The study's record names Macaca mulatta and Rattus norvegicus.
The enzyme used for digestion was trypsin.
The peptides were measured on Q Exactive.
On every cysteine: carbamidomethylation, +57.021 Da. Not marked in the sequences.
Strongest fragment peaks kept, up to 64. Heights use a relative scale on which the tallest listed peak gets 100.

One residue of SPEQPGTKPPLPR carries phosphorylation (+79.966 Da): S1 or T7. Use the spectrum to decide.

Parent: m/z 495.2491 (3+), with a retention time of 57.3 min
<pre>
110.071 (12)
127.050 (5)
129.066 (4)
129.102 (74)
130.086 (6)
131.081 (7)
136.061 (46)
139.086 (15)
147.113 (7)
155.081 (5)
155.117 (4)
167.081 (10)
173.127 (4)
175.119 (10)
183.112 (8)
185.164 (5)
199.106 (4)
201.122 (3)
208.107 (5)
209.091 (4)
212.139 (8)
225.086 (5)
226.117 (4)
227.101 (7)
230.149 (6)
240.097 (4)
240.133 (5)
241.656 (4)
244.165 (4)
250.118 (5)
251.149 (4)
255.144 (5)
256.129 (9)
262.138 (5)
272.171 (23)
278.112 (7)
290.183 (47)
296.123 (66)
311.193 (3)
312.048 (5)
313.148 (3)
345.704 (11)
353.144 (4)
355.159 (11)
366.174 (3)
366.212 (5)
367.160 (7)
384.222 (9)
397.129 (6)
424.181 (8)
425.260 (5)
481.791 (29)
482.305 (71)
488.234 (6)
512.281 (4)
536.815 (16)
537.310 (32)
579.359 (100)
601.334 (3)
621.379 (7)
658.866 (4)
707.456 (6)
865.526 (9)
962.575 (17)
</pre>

There is a fit between y9++ at 481.791, y8 at 865.526 and y9 at 962.575 and S1, and none between y9++ at 481.791, y8 at 865.526 and y9 at 962.575 and T7. The site turns out to be S1: S[+79.9663]PEQPGTKPPLPR.

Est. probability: 99%
Peak identities:
175.12  y1
272.17  y2
482.31  y4
241.66  y4++
579.36  y5
290.18  y5++
707.46  y6
865.53  y8
962.58  y9
481.79  y9++
658.87  y12++
255.14  y2-NH3
536.82  y10-H2O++
537.31  y10-NH3++
601.33  y11-H2O++
167.08  b2-H3PO4
296.12  b3-H3PO4
424.18  b4-H3PO4
155.08  PG internal
199.11  PE-CO internal
209.09  PE-H2O internal
212.14  TK-H2O internal
226.12  QP internal
227.10  PE internal
230.15  TK internal
256.13  PGT internal
355.16  PEQ internal
384.22  PGTK internal